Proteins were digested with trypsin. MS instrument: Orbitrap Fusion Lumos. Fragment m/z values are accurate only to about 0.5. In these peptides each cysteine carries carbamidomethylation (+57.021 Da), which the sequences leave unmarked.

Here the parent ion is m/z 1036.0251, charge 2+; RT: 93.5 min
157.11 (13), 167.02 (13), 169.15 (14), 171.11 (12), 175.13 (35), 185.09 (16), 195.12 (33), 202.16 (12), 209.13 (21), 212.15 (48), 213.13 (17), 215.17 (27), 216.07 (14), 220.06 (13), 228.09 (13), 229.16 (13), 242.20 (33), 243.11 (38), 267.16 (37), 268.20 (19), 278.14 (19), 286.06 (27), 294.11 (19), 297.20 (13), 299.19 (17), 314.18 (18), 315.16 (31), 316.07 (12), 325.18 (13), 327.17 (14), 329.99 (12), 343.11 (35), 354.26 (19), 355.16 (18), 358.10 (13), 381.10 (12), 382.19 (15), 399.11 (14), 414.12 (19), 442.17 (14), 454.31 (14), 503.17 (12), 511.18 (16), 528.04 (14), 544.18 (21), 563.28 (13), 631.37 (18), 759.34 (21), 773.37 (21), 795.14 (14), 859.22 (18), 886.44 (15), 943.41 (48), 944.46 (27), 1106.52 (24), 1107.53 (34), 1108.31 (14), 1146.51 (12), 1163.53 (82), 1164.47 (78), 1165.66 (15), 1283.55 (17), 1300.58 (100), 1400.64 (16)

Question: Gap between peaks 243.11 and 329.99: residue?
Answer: A residue mass of 87.03, that of serine (S), matches the observed gap of 86.88.

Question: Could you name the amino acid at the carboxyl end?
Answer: The residue is arginine (R).

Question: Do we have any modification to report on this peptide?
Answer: No, none to report.

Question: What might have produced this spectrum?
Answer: LESPGGMVHGYGLAASQLQR - secure, 99%

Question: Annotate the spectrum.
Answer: 157.11 -> y1-H2O, 175.13 -> y1, 215.17 -> a2, 243.11 -> b2, 286.06 -> y2-NH3, 329.99 -> b3, 399.11 -> a4, 544.18 -> y4, 631.37 -> y5, 773.37 -> y7, 886.44 -> y8, 943.41 -> y9, 944.46 -> y9 iso1, 1106.52 -> y10, 1146.51 -> y11-NH3, 1163.53 -> y11, 1283.55 -> y12-NH3, 1300.58 -> y12

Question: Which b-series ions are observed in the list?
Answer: b2 and b3.

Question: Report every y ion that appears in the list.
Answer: y1, y4, y5, y7, y8, y9, y10, y11 and y12.